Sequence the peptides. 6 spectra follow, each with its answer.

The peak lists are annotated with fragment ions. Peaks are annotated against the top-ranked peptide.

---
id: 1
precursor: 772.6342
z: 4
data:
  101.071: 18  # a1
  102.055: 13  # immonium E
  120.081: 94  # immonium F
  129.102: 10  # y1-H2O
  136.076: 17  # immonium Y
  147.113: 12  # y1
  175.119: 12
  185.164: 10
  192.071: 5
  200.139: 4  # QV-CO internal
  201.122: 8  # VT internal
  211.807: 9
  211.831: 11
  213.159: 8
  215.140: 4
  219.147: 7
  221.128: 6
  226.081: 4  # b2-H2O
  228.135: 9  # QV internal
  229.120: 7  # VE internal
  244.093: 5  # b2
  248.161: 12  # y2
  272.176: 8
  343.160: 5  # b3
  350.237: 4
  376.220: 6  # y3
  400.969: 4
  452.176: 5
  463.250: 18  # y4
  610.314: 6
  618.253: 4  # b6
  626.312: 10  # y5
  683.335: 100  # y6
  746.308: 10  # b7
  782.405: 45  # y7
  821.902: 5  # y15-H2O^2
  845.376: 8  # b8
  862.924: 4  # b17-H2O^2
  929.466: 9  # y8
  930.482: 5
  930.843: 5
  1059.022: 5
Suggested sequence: QDVGSMQVQGGALRDVTVESTFVGYSQTK (prob. 90%)

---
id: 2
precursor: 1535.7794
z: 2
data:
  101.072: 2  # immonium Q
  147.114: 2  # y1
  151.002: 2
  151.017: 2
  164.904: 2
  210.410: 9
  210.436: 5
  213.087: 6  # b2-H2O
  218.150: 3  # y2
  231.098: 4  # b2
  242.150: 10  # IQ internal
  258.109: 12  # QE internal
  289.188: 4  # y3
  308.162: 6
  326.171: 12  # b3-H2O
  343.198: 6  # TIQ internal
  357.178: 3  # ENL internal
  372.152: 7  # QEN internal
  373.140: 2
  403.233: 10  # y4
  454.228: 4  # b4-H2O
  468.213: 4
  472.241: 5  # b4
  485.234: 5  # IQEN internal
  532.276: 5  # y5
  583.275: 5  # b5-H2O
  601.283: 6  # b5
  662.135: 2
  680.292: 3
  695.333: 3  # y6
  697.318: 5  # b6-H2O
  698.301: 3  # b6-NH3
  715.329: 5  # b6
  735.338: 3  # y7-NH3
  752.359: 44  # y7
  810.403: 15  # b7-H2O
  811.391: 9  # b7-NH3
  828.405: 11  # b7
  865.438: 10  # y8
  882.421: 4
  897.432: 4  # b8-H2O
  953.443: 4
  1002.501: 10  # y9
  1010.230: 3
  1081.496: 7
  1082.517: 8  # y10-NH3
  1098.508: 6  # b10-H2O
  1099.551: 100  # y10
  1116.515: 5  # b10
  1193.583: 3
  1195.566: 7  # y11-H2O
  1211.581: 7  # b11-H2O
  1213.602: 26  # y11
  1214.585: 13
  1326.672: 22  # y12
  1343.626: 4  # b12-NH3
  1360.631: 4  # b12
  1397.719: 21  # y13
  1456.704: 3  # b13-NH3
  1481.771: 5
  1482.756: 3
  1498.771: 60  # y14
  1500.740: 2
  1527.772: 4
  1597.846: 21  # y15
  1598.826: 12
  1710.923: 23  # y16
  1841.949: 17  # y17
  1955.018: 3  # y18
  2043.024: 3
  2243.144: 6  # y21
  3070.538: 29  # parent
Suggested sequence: ETIQENLSNSLMLVTALNPHIGYENAAK (prob. 99%)

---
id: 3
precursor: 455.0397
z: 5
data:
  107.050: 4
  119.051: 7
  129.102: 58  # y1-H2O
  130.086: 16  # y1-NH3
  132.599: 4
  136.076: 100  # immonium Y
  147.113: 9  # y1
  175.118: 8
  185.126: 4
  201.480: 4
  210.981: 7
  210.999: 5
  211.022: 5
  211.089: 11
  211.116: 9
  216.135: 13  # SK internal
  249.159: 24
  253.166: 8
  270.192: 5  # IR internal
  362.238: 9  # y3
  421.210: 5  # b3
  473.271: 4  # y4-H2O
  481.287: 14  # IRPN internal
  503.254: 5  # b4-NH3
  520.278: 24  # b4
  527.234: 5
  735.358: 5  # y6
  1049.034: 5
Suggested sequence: KYEVM(ox)YIIRPNIDEESKK (prob. 90%)

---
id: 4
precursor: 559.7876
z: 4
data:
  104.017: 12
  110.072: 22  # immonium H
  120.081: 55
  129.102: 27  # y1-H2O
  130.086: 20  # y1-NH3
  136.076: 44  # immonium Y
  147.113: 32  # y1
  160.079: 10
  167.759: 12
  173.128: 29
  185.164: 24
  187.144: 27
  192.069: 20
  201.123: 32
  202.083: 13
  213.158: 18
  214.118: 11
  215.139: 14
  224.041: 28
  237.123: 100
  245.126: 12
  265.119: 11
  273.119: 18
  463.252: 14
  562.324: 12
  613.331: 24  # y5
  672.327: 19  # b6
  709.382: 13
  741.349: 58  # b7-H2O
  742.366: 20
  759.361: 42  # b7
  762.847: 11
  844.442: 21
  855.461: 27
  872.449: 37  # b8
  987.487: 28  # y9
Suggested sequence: REGTDLSIITYGAM(ox)VHESLK (prob. 90%)

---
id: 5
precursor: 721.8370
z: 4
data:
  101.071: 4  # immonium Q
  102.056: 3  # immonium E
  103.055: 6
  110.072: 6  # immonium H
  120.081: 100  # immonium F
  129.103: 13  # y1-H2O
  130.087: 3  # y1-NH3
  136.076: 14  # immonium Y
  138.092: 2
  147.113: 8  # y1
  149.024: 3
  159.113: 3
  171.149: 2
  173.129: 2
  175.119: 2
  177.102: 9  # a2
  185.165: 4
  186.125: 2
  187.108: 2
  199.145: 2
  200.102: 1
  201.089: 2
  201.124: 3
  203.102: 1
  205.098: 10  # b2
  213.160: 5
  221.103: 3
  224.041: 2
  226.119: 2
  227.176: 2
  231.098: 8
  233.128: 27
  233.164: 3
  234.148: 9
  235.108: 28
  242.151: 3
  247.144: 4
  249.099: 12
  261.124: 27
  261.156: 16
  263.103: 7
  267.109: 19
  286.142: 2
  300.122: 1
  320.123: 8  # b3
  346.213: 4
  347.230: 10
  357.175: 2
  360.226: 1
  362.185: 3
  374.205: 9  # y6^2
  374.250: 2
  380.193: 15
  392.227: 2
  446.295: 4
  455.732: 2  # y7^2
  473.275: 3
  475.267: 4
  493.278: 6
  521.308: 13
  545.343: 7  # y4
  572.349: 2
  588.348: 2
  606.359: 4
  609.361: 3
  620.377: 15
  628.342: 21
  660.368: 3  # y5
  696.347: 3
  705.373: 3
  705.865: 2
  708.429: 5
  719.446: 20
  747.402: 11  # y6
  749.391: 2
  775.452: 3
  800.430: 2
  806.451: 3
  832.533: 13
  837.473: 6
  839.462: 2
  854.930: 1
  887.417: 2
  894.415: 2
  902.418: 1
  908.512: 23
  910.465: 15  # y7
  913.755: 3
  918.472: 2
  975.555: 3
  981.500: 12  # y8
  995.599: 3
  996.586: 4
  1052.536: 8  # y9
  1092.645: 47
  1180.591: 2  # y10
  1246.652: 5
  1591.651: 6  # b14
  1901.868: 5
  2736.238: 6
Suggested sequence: FGDFDEIGHDVTEELQAAYSDERLK (prob. 90%)

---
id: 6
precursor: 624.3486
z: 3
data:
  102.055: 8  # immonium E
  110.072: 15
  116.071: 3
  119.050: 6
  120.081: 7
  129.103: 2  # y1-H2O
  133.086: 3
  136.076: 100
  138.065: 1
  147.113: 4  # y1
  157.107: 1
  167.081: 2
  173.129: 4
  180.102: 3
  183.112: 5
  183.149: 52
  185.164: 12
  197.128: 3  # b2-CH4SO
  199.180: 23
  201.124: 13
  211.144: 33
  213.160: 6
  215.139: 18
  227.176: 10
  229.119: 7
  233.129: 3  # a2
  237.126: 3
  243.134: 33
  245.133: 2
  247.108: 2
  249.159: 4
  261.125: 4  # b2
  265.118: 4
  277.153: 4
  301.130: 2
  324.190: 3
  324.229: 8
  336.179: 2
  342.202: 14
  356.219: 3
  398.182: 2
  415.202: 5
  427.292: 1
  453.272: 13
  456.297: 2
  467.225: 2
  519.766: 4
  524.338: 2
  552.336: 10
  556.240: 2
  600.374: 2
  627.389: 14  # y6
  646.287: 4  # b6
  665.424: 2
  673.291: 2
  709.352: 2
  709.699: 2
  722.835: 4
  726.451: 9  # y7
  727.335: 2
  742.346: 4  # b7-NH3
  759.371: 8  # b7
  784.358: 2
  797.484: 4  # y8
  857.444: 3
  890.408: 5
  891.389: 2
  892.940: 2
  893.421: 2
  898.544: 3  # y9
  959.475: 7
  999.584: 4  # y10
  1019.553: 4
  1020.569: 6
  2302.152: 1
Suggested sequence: LM(ox)NEAALITTAVGPNVLK (prob. 90%)

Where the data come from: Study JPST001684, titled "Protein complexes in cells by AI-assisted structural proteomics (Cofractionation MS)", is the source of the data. In terms of species, the sample is from Bacillus subtilis subsp. subtilis str. 168. Cleaved with trypsin. Measured on Q Exactive.